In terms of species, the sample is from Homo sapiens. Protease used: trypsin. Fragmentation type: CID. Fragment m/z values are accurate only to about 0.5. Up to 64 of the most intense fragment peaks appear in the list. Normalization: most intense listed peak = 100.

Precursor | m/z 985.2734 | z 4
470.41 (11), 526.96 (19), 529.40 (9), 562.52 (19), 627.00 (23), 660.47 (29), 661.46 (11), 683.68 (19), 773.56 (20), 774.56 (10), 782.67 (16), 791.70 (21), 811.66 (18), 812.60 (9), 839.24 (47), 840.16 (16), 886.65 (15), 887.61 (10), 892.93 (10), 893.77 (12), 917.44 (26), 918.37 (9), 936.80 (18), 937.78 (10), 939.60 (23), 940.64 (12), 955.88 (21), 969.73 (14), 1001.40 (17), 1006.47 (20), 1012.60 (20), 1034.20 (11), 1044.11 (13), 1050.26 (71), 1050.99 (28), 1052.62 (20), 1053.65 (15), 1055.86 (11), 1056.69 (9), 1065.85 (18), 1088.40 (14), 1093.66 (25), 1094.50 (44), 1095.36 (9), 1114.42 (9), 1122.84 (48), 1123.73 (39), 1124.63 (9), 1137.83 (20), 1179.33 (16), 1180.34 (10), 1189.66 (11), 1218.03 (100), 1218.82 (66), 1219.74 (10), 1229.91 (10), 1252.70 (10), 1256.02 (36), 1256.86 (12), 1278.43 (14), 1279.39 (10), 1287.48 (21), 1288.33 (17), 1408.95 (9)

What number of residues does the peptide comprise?
Length: 29 residues.

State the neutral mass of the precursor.
With 1.00728 as the proton mass, (m/z − 1.00728) × 4 = 3937.064 Da.

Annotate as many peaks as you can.
529.40	y4
660.47	y5 +M
773.56	y6 +I
886.65	y7 +L
1189.66	y10 +DST
811.66	y11^2 +K(+304.21)
936.80	y13^2 +SY
1001.40	y14^2 +E
1065.85	y15^2 +E
1122.84	y16^2 +N
1179.33	y17^2 +L
1229.91	y18^2 +T
1287.48	y19^2 +D
939.60	b6
1052.62	b7 +I
1252.70	b9 +AE
1034.20	b16^2
969.73	b15^2 or y8-H2O
661.46	y5 M+1
774.56	y6 M+1
887.61	y7 M+1
940.64	b6 M+1
1053.65	b7 M+1

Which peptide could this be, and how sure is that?
(+304.21)-TAFDEAIAELDTLNEESYK(+304.21)DSTLIMQLLR (0.99)

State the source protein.
14-3-3 protein beta/alpha (YWHAB, P31946), residues 196 to 224.

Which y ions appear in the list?
y4, y5, y6, y7, y10, y11, y13, y14, y15, y16, y17, y18 and y19.